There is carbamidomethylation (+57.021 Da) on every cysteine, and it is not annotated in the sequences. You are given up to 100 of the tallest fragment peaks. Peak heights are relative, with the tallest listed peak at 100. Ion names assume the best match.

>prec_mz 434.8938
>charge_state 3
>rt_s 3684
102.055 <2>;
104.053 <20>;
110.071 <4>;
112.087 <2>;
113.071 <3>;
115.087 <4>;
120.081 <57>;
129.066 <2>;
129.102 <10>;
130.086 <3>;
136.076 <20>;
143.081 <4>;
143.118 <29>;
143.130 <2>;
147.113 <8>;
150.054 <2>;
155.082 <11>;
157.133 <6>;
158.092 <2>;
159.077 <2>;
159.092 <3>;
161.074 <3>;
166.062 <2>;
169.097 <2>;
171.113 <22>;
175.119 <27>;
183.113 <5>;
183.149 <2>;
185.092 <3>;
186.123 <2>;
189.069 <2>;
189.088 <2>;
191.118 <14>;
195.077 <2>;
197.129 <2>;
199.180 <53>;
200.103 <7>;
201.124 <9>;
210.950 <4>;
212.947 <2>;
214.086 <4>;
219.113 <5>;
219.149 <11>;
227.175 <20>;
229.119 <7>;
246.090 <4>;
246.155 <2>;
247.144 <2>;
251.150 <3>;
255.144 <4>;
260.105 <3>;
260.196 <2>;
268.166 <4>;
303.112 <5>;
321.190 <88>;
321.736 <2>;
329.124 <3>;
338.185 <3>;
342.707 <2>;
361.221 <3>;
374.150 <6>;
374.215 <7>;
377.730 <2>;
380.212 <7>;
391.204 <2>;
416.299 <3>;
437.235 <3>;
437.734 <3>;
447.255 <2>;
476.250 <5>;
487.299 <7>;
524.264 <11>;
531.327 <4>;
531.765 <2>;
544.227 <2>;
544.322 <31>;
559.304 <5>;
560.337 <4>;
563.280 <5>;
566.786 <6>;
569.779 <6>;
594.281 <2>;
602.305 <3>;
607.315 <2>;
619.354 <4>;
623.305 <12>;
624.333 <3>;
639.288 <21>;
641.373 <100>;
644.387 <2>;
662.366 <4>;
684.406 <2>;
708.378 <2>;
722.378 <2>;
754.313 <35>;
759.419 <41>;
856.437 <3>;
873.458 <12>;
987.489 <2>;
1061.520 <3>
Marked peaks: 175.12 (y(1)) | 416.30 (y(3)) | 531.33 (y(4)) | 662.37 (y(5)) | 759.42 (y(6)) | 380.21 (y(6)(2+)) | 873.46 (y(7)) | 437.24 (y(7)(2+)) | 1061.52 (y(9)) | 566.79 (y(10)(2+)) | 602.31 (y(11)(2+)) | 171.11 (b(2)) | 158.09 (y(1)-NH3) | 856.44 (y(7)-NH3) | 987.49 (y(8)-NH3) | 623.31 (b(7)-H2O) | 143.12 (a(2)) | 200.10 (internal-AAG) | 260.11 (internal-AGM) | 303.11 (internal-GMN) | 374.15 (internal-AGMN) | 104.05 (imm(M)) | 112.09 (imm(R-NH3)) | 437.73 (y(7)(2+)+i)
Best hit: VAAGMNPMDLKR, probability 99%
Mods: none | Elemental formula: C54H95N17O16S2 | Monoisotopic mass: 1301.6584 Da | Backbone bonds with an ion: 9 of 11 | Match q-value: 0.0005 | Neutral mass: 1301.660 Da | Cleavage: one end was not made by the enzyme

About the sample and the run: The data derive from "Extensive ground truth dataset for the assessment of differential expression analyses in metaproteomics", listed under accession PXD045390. Proteolysis: trypsin. Instrument: Orbitrap Exploris 480; fragmentation: HCD.